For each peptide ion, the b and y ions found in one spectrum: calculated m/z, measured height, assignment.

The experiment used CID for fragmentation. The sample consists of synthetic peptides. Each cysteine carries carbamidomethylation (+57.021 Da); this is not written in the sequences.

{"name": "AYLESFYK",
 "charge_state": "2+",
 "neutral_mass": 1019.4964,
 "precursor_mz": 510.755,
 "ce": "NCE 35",
 "mz": [147.113,235.108,272.642,310.176,337.163,348.192,393.705,457.245,475.237,477.234,544.277,564.266,673.319,711.335,786.403,874.398,949.467],
 "rel": [3,342,1,24,1,119,74,25,57,61,136,13,384,14,1000,30,16],
 "ion": ["y(1)+","b(2)+","y(4)++","y(2)+","y(5)++","b(3)+","y(6)++","y(3)+","y(7)++","b(4)+","y(4)+","b(5)+","y(5)+","b(6)+","y(6)+","b(7)+","y(7)+"]}

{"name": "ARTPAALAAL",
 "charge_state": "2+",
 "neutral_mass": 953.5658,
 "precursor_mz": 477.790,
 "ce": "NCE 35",
 "mz": [203.139,228.146,249.145,274.176,329.193,341.206,376.724,387.260,412.243,426.246,442.272,458.297,497.283,529.334,568.320,626.387,681.404,727.435,752.441,823.478,883.536],
 "rel": [64,3,1,37,7,14,227,20,1000,2,3,7,9,2,26,6,95,8,141,68,1],
 "ion": ["y(2)+","b(2)+","b(5)++","y(3)+","b(3)+","b(7)++","b(8)++","y(4)+","b(9)++","b(4)+","y(9)++","y(5)+","b(5)+","y(6)+","b(6)+","y(7)+","b(7)+","y(8)+","b(8)+","b(9)+","y(9)+"]}

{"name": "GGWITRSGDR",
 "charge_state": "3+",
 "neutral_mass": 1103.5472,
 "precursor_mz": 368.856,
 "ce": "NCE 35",
 "mz": [115.050,175.119,217.603,290.146,295.654,301.130,336.185,346.178,379.701,402.720,408.212,414.214,434.199,465.725,495.759,515.261,524.270,590.300,671.362,758.394],
 "rel": [17,17,3,5,70,180,108,500,17,1000,8,74,135,8,462,15,4,1,1,1],
 "ion": ["b(2)+","y(1)+","y(4)++","y(2)+","y(5)++","b(3)+","b(6)++","y(6)++","b(7)++","y(7)++","b(8)++","b(4)+","y(4)+","b(9)++","y(8)++","b(5)+","y(9)++","y(5)+","b(6)+","b(7)+"]}

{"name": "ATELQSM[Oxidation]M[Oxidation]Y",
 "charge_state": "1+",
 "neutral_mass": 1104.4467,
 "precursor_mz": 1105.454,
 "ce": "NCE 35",
 "mz": [329.117,415.219,476.152,543.277,563.184,630.309,691.243,777.345,804.327,924.380,933.369,1034.417],
 "rel": [143,45,367,107,1000,108,431,339,731,571,178,34],
 "ion": ["y(2)+","b(4)+","y(3)+","b(5)+","y(4)+","b(6)+","y(5)+","b(7)+","y(6)+","b(8)+","y(7)+","y(8)+"]}